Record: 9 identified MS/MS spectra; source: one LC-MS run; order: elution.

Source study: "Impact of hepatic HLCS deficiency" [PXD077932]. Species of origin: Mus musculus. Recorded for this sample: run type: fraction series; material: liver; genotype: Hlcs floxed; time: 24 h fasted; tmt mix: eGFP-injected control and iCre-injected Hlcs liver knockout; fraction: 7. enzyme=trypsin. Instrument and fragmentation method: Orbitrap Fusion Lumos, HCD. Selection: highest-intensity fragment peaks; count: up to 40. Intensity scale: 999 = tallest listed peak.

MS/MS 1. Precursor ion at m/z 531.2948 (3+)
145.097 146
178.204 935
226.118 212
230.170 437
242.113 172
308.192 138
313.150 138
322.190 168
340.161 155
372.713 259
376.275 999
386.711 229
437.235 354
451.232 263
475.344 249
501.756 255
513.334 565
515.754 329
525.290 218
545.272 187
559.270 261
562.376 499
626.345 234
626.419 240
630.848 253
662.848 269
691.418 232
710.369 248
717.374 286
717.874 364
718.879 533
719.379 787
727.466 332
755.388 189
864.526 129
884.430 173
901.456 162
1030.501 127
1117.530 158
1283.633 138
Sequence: (+229.16)-RQEEEESVK(+229.16)
Confidence: 99%
Not ruled out: none
Mods: a TMT 6/10/11-plex tag on the N-terminus and a TMT 6/10/11-plex tag on K9
Elemental formula: C61[13C]8H116N16[15N]2O24
Monoisotopic mass: 1590.8619 Da
Error: +0.4 ppm
Protein: YTH domain-containing family protein 2 (Ythdf2, Q91YT7)
Organism: Mus musculus
Observed mass: 1590.863 Da
Explained peaks:
145.097 146 unassigned
178.204 935 unassigned
226.118 212 unassigned
230.170 437 whole tag
242.113 172 unassigned
308.192 138 unassigned
313.150 138 unassigned
322.190 168 b3++
340.161 155 unassigned
372.713 259 unassigned
376.275 999 y1
386.711 229 b4++
437.235 354 unassigned
451.232 263 b5++
475.344 249 y2
501.756 255 unassigned
513.334 565 unassigned
515.754 329 b6++
525.290 218 precursor-H2O+++
545.272 187 unassigned
559.270 261 b7++
562.376 499 y3
626.345 234 b3-NH3
626.419 240 unassigned
630.848 253 unassigned
662.848 269 unassigned
691.418 232 y4
710.369 248 unassigned
717.374 286 unassigned
717.874 364 unassigned
718.879 533 unassigned
719.379 787 unassigned
727.466 332 unassigned
755.388 189 b4-NH3
864.526 129 unassigned
884.430 173 b5-NH3
901.456 162 b5
1030.501 127 b6
1117.530 158 b7
1283.633 138 unassigned

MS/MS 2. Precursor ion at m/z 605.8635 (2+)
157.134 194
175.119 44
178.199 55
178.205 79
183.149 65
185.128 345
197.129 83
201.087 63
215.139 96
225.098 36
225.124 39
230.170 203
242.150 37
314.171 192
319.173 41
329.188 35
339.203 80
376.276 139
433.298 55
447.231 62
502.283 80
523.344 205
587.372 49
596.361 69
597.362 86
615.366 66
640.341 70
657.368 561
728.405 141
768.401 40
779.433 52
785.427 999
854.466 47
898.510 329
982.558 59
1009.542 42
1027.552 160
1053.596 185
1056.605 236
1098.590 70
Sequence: (+229.16)-GGASIYGK(+229.16)
Confidence: 90%
Not ruled out: none
Mods: a TMT 6/10/11-plex tag on the N-terminus and a TMT 6/10/11-plex tag on K8
Elemental formula: C49[13C]8H93N11[15N]2O15
Monoisotopic mass: 1209.7123 Da
Error: +0.1 ppm
Protein: Peptidyl-prolyl cis-trans isomerase-like 1 (Ppil1, Q9D0W5)
Organism: Mus musculus
Observed mass: 1209.712 Da
Explained peaks:
157.134 194 unassigned
175.119 44 unassigned
178.199 55 unassigned
178.205 79 unassigned
183.149 65 unassigned
185.128 345 unassigned
197.129 83 unassigned
201.087 63 unassigned
215.139 96 unassigned
225.098 36 unassigned
225.124 39 unassigned
230.170 203 whole tag
242.150 37 unassigned
314.171 192 unassigned
319.173 41 unassigned
329.188 35 unassigned
339.203 80 unassigned
376.276 139 y1
433.298 55 y2
447.231 62 unassigned
502.283 80 b4
523.344 205 unassigned
587.372 49 a5
596.361 69 y3
597.362 86 unassigned
615.366 66 b5
640.341 70 unassigned
657.368 561 unassigned
728.405 141 unassigned
768.401 40 unassigned
779.433 52 unassigned
785.427 999 unassigned
854.466 47 unassigned
898.510 329 unassigned
982.558 59 unassigned
1009.542 42 unassigned
1027.552 160 unassigned
1053.596 185 unassigned
1056.605 236 unassigned
1098.590 70 unassigned

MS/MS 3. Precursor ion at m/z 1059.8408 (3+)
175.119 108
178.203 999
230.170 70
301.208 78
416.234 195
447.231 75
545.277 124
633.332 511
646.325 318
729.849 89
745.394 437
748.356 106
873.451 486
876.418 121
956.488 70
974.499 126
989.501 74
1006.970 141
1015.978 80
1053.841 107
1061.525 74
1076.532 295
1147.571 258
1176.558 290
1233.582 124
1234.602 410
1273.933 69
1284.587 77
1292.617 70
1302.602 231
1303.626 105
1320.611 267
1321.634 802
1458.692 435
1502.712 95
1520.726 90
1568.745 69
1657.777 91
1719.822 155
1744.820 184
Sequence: (+229.16)-ADETVQTSDGSISAQHSSASLQDSVNASR
Confidence: 99%
Not ruled out: none
Mods: a TMT 6/10/11-plex tag on the N-terminus
Elemental formula: C124[13C]4H210N39[15N]O54
Monoisotopic mass: 3176.5021 Da
Error: -0.5 ppm
Protein: Cordon-bleu protein-like 1 (Cobll1, Q3UMF0)
Organism: Mus musculus
Observed mass: 3176.501 Da
Explained peaks:
175.119 108 y1
178.203 999 unassigned
230.170 70 whole tag
301.208 78 b1
416.234 195 b2
447.231 75 y4
545.277 124 b3
633.332 511 y6
646.325 318 b4
729.849 89 y14++
745.394 437 b5
748.356 106 y7
873.451 486 b6
876.418 121 y8
956.488 70 b7-H2O
974.499 126 b7
989.501 74 y9
1006.970 141 b18-H2O++
1015.978 80 b18++
1053.841 107 precursor-H2O+++
1061.525 74 b8
1076.532 295 y10
1147.571 258 y11
1176.558 290 b9
1233.582 124 b10
1234.602 410 y12
1273.933 69 unassigned
1284.587 77 unassigned
1292.617 70 a11
1302.602 231 b11-H2O
1303.626 105 y13-H2O
1320.611 267 b11
1321.634 802 y13
1458.692 435 y14
1502.712 95 b13-H2O
1520.726 90 b13
1568.745 69 y15-H2O
1657.777 91 y16
1719.822 155 b15
1744.820 184 y17

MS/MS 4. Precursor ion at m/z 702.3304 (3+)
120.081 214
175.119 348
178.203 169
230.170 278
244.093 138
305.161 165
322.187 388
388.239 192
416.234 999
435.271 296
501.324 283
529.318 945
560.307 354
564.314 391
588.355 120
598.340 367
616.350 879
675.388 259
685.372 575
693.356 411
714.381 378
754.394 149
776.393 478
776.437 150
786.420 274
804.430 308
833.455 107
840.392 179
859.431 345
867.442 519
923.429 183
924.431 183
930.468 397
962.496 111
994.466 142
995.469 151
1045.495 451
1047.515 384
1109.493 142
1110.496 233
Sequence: (+229.16)-GEISSTQDAM(+15.99)M(+15.99)EEIFR
Confidence: 99%
Not ruled out: none
Mods: a TMT 6/10/11-plex tag on the N-terminus, oxidation on M10 and oxidation on M11
Elemental formula: C84[13C]4H142N21[15N]O33S2
Monoisotopic mass: 2103.9656 Da
Error: +1.8 ppm
Protein: Bleomycin hydrolase (Blmh, Q8R016)
Organism: Mus musculus
Observed mass: 2103.969 Da
Explained peaks:
120.081 214 imm. F
175.119 348 y1
178.203 169 unassigned
230.170 278 whole tag
244.093 138 int. QD
305.161 165 y2-NH3
322.187 388 y2
388.239 192 a2
416.234 999 b2
435.271 296 y3
501.324 283 a3
529.318 945 b3
560.307 354 unassigned
564.314 391 y4
588.355 120 a4
598.340 367 b4-H2O
616.350 879 b4
675.388 259 unassigned
685.372 575 b5-H2O
693.356 411 y5
714.381 378 unassigned
754.394 149 unassigned
776.393 478 y6-CH4SO
776.437 150 a6
786.420 274 b6-H2O
804.430 308 b6
833.455 107 unassigned
840.392 179 y6
859.431 345 unassigned
867.442 519 unassigned
923.429 183 y7-CH4SO
924.431 183 y7-CH4SO isotope
930.468 397 unassigned
962.496 111 unassigned
994.466 142 y8-CH4SO
995.469 151 y8-CH4SO isotope
1045.495 451 unassigned
1047.515 384 b8
1109.493 142 y9-CH4SO
1110.496 233 unassigned

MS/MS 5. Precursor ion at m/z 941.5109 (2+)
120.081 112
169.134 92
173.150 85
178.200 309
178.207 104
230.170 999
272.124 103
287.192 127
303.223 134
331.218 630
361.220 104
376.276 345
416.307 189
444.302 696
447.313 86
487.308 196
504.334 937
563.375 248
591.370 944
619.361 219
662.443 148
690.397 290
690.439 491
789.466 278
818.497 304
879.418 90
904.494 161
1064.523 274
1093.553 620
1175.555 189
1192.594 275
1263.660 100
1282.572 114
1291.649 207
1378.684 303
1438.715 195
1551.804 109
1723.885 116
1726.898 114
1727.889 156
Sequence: (+229.16)-TLFVQC(+57.02)DVADQK(+229.16)
Confidence: 99%
Not ruled out: none
Mods: a TMT 6/10/11-plex tag on the N-terminus, carbamidomethylation on C6 and a TMT 6/10/11-plex tag on K12
Elemental formula: C77[13C]8H138N18[15N]2O25S
Monoisotopic mass: 1881.0072 Da
Error: +0.0 ppm
Protein: 15-hydroxyprostaglandin dehydrogenase [NAD(+)] (Hpgd, Q8VCC1)
Organism: Mus musculus
Observed mass: 1881.007 Da
Explained peaks:
120.081 112 imm. F
169.134 92 unassigned
173.150 85 unassigned
178.200 309 unassigned
178.207 104 unassigned
230.170 999 whole tag
272.124 103 unassigned
287.192 127 unassigned
303.223 134 a1
331.218 630 b1
361.220 104 unassigned
376.276 345 y1
416.307 189 a2
444.302 696 b2
447.313 86 unassigned
487.308 196 y2-NH3
504.334 937 y2
563.375 248 a3
591.370 944 b3
619.361 219 y3
662.443 148 a4
690.397 290 y4
690.439 491 b4
789.466 278 y5
818.497 304 b5
879.418 90 unassigned
904.494 161 y6
1064.523 274 y7
1093.553 620 b7
1175.555 189 y8-NH3
1192.594 275 unassigned
1263.660 100 b9
1282.572 114 unassigned
1291.649 207 y9
1378.684 303 b10
1438.715 195 y10
1551.804 109 y11
1723.885 116 unassigned
1726.898 114 unassigned
1727.889 156 unassigned

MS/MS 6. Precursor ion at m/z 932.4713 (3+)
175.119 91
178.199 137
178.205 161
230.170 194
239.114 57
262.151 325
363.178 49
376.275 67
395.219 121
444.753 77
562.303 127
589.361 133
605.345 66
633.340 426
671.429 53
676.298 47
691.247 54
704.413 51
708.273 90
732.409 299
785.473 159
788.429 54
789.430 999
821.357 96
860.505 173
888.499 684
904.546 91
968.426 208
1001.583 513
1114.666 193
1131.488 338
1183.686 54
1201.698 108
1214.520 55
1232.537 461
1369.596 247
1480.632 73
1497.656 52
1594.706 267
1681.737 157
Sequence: (+229.16)-SGSTAVGVLISPQHTYFINC(+57.02)GDSR
Confidence: 99%
Not ruled out: none
Mods: a TMT 6/10/11-plex tag on the N-terminus and carbamidomethylation on C20
Elemental formula: C118[13C]4H192N33[15N]O39S
Monoisotopic mass: 2794.3911 Da
Error: +0.3 ppm
Protein: Protein phosphatase 1A (Ppm1a, P49443)
Organism: Mus musculus
Observed mass: 2794.392 Da
Explained peaks:
175.119 91 y1
178.199 137 unassigned
178.205 161 unassigned
230.170 194 whole tag
239.114 57 int. HT
262.151 325 y2
363.178 49 int. PQH
376.275 67 unassigned
395.219 121 unassigned
444.753 77 unassigned
562.303 127 b4
589.361 133 unassigned
605.345 66 a5
633.340 426 b5
671.429 53 unassigned
676.298 47 y11-H2O++
691.247 54 y6-NH3
704.413 51 a6
708.273 90 y6
732.409 299 b6
785.473 159 unassigned
788.429 54 unassigned
789.430 999 b7
821.357 96 y7
860.505 173 a8
888.499 684 b8
904.546 91 unassigned
968.426 208 y8
1001.583 513 b9
1114.666 193 b10
1131.488 338 y9
1183.686 54 b11-H2O
1201.698 108 b11
1214.520 55 y10-H2O
1232.537 461 y10
1369.596 247 y11
1480.632 73 y12-NH3
1497.656 52 y12
1594.706 267 y13
1681.737 157 y14

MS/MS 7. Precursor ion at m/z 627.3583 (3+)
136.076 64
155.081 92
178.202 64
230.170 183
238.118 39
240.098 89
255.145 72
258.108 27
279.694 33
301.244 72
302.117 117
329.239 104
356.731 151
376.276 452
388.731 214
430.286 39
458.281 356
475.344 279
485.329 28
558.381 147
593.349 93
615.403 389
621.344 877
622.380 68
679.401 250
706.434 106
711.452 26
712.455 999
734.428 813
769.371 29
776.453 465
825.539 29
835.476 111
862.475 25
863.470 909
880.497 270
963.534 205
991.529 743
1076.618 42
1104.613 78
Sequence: (+229.16)-VEYLEQLPGM(+15.99)VK(+229.16)
Confidence: 99%
Not ruled out: none
Mods: a TMT 6/10/11-plex tag on the N-terminus, oxidation on M10 and a TMT 6/10/11-plex tag on K12
Elemental formula: C80[13C]8H144N16[15N]2O24S
Monoisotopic mass: 1879.0531 Da
Error: +0.0 ppm
Protein: Glutathione S-transferase Mu 4 (Gstm4, Q8R5I6)
Organism: Mus musculus
Observed mass: 1879.053 Da
Explained peaks:
136.076 64 imm. Y
155.081 92 int. PG
178.202 64 unassigned
230.170 183 whole tag
238.118 39 unassigned
240.098 89 int. EQ-H2O
255.145 72 unassigned
258.108 27 int. EQ
279.694 33 unassigned
301.244 72 a1
302.117 117 int. PGM(+15.99)
329.239 104 b1
356.731 151 y5-CH4SO++
376.276 452 y1
388.731 214 y5++
430.286 39 a2
458.281 356 b2
475.344 279 y2
485.329 28 unassigned
558.381 147 y3-CH4SO
593.349 93 a3
615.403 389 y4-CH4SO
621.344 877 b3
622.380 68 y3
679.401 250 y4
706.434 106 a4
711.452 26 unassigned
712.455 999 y5-CH4SO
734.428 813 b4
769.371 29 unassigned
776.453 465 y5
825.539 29 y6-CH4SO
835.476 111 a5
862.475 25 unassigned
863.470 909 b5
880.497 270 unassigned
963.534 205 a6
991.529 743 b6
1076.618 42 a7
1104.613 78 b7

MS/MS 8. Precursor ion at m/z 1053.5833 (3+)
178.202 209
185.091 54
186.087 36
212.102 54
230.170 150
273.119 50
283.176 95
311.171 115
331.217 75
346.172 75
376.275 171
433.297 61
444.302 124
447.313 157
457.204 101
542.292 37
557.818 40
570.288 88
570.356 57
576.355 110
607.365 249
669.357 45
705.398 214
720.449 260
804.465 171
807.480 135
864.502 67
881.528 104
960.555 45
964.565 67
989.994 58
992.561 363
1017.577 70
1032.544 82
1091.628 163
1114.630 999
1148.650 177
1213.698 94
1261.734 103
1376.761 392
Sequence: (+229.16)-TIYISGQVGLDPSSGQLVPGGVVEEAK(+229.16)
Confidence: 99%
Not ruled out: none
Mods: a TMT 6/10/11-plex tag on the N-terminus and a TMT 6/10/11-plex tag on K27
Elemental formula: C135[13C]8H234N32[15N]2O45
Monoisotopic mass: 3157.7276 Da
Error: +0.1 ppm
Protein: 2-iminobutanoate/2-iminopropanoate deaminase (Rida, P52760)
Organism: Mus musculus
Observed mass: 3157.728 Da
Explained peaks:
178.202 209 unassigned
185.091 54 int. PS
186.087 36 int. GQ
212.102 54 int. PGG
230.170 150 whole tag
273.119 50 int. SGQ
283.176 95 unassigned
311.171 115 int. VPGG
331.217 75 b1
346.172 75 unassigned
376.275 171 y1
433.297 61 unassigned
444.302 124 b2
447.313 157 y2
457.204 101 int. PSSGQ
542.292 37 unassigned
557.818 40 y9++
570.288 88 int. PSSGQL
570.356 57 unassigned
576.355 110 y3
607.365 249 b3
669.357 45 unassigned
705.398 214 y4
720.449 260 b4
804.465 171 y5
807.480 135 b5
864.502 67 b6
881.528 104 unassigned
960.555 45 y7
964.565 67 a7
989.994 58 unassigned
992.561 363 b7
1017.577 70 y8
1032.544 82 unassigned
1091.628 163 b8
1114.630 999 y9
1148.650 177 b9
1213.698 94 y10
1261.734 103 b10
1376.761 392 b11

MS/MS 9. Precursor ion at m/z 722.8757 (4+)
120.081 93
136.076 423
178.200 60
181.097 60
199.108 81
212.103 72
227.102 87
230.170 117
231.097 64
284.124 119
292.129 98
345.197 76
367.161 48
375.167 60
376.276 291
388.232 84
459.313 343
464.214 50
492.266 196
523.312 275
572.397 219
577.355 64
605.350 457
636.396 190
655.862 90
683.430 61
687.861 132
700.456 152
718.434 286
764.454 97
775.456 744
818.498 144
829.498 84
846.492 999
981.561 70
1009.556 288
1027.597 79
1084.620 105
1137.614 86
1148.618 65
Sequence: (+229.16)-DFLLGAYQTEFPEGPTEQLM(+15.99)K(+229.16)
Confidence: 99%
Not ruled out: none
Mods: a TMT 6/10/11-plex tag on the N-terminus, oxidation on M20 and a TMT 6/10/11-plex tag on K21
Elemental formula: C126[13C]8H204N26[15N]2O40S
Monoisotopic mass: 2887.4719 Da
Error: +0.6 ppm
Protein: Bifunctional epoxide hydrolase 2 (Ephx2, P34914)
Organism: Mus musculus
Observed mass: 2887.474 Da
Explained peaks:
120.081 93 imm. F
136.076 423 imm. Y
178.200 60 unassigned
181.097 60 int. PT-H2O
199.108 81 int. PT
212.103 72 unassigned
227.102 87 int. PE
230.170 117 whole tag
231.097 64 int. TE
284.124 119 int. PEG
292.129 98 int. YQ
345.197 76 b1
367.161 48 unassigned
375.167 60 unassigned
376.276 291 y1
388.232 84 unassigned
459.313 343 y2-CH4SO
464.214 50 int. AYQT
492.266 196 b2
523.312 275 y2
572.397 219 y3-CH4SO
577.355 64 a3
605.350 457 b3
636.396 190 y3
655.862 90 y10-CH4SO++
683.430 61 unassigned
687.861 132 y10++
700.456 152 y4-CH4SO
718.434 286 b4
764.454 97 y4
775.456 744 b5
818.498 144 a6
829.498 84 y5-CH4SO
846.492 999 b6
981.561 70 a7
1009.556 288 b7
1027.597 79 y7-CH4SO
1084.620 105 y8-CH4SO
1137.614 86 b8
1148.618 65 y8